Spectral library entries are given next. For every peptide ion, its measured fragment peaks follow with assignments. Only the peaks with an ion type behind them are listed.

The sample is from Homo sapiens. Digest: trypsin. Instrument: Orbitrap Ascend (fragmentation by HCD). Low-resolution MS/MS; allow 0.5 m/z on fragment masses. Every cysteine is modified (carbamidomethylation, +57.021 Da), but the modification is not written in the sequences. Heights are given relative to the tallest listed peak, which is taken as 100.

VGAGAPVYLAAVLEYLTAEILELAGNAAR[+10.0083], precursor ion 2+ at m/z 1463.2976
256.08	11 (y2)
339.22	10 (b5-NH3)
498.17	23 (y5)
524.36	19 (a7)
569.29	32 (y6)
682.28	18 (y7)
687.39	14 (a8)
800.40	19 (a9)
811.50	42 (y8)
871.45	21 (a10)
899.53	42 (b10)
970.56	20 (b11)
1037.71	17 (y10)
1166.71	29 (y11)
1237.72	21 (y12)
1311.80	10 (b14)
1338.79	52 (y13)
1451.90	25 (y14)
1614.74	42 (y15)
1615.82	19 (y15 M+1)
1743.96	62 (y16)
1856.89	100 (y17)
1955.98	57 (y18)
P(correct): 99%

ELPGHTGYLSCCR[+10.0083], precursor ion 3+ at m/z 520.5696
136.08	23 (immonium Y)
173.10	29 (y2 2+)
185.11	17 (y1)
215.09	57 (a2)
225.20	14 (b2-H2O)
353.19	9 (y5 2+)
505.30	34 (y3)
582.28	21 (y9 2+)
592.29	100 (y4)
659.32	51 (y11 2+)
674.37	14 (b7-H2O)
705.35	33 (y5)
868.42	11 (y6)
925.44	38 (y7)
926.46	14 (y7 M+1)
1026.51	35 (y8)
1055.66	17 (b10)
P(correct): 99%

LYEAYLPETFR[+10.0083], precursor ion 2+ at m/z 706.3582
136.08	50 (immonium Y)
185.09	12 (y1)
249.10	58 (a2)
277.08	30 (b2)
332.07	6 (y2)
386.99	5 (y6 2+)
406.16	15 (b3)
433.22	11 (y3)
477.25	9 (b4)
544.28	5 (y4-H2O)
562.40	6 (y4)
612.34	7 (a5)
640.33	7 (b5)
659.41	100 (y5)
772.54	50 (y6)
935.56	67 (y7)
1006.60	57 (y8)
1117.60	5 (y9-H2O)
1135.64	76 (y9)
1298.74	5 (y10)
P(correct): 99%

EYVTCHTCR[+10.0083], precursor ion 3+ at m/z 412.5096
136.06	62 (immonium Y)
185.09	55 (y1)
247.08	58 (b4 2+)
265.15	19 (a2)
292.24	51 (y4 2+)
372.14	38 (y5 2+)
422.56	100 (y6 2+)
446.25	77 (y3)
583.33	95 (y4)
743.34	43 (y5)
P(correct): 99%